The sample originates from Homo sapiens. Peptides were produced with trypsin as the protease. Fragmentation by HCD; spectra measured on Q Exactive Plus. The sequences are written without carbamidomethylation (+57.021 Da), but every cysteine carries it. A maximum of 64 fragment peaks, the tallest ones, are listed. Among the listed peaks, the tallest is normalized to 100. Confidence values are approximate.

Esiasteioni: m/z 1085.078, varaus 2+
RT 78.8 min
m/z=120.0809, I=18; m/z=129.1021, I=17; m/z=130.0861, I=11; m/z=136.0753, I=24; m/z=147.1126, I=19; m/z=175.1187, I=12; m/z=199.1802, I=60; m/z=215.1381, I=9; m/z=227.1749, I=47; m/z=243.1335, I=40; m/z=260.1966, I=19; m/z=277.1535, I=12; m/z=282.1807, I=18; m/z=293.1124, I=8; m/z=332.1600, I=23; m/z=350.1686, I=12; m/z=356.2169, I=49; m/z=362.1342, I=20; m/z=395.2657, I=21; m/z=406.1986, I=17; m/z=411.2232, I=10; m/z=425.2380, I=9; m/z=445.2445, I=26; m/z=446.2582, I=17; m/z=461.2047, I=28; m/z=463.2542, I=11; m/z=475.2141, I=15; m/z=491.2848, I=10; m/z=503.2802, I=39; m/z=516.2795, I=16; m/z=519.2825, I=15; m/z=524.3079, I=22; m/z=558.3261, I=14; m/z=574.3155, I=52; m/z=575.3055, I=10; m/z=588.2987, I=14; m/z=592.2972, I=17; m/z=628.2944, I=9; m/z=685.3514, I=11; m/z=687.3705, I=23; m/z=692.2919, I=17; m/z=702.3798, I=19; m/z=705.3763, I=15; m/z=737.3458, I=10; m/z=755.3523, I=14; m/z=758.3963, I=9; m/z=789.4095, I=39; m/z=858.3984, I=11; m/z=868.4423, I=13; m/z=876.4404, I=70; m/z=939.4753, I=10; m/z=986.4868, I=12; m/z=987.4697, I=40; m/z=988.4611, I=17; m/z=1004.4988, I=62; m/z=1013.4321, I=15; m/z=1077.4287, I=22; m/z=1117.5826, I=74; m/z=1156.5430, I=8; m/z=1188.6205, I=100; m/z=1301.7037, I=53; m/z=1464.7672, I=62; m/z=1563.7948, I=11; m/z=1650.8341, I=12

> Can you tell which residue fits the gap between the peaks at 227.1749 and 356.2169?
The difference is 129.0420, which corresponds to glutamate (E), residue mass 129.0426.

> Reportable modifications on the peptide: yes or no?
No, nothing to report.

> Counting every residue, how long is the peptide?
The peptide has 20 residues.

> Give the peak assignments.
147.1126 y1 | 260.1966 y2 | 446.2582 y4 | 503.2802 y5 | 574.3155 y6 | 702.3798 y7 | 789.4095 y8 | 876.4404 y9 | 1004.4988 y10 | 1117.5826 y11 | 1188.6205 y12 | 1301.7037 y13 | 1464.7672 y14 | 227.1749 b2 | 356.2169 b3 | 519.2825 b4 | 705.3763 b6 | 868.4423 b7 | 129.1021 y1-H2O | 130.0861 y1-NH3 | 685.3514 y7-NH3 | 986.4868 y10-H2O | 987.4697 y10-NH3 | 588.2987 b5-H2O | 687.3705 b6-H2O | 199.1802 a2 | 491.2848 a4 | 215.1381 internal IE-CO | 243.1335 internal IE | 277.1535 internal YL | 293.1124 internal EY | 332.1600 internal YSV-H2O | 350.1686 internal YSV | 406.1986 internal IEY | 463.2542 internal SVYL | 136.0753 immonium Y

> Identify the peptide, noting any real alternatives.
IIEYSVYLAIQSSQAGGELK - 99%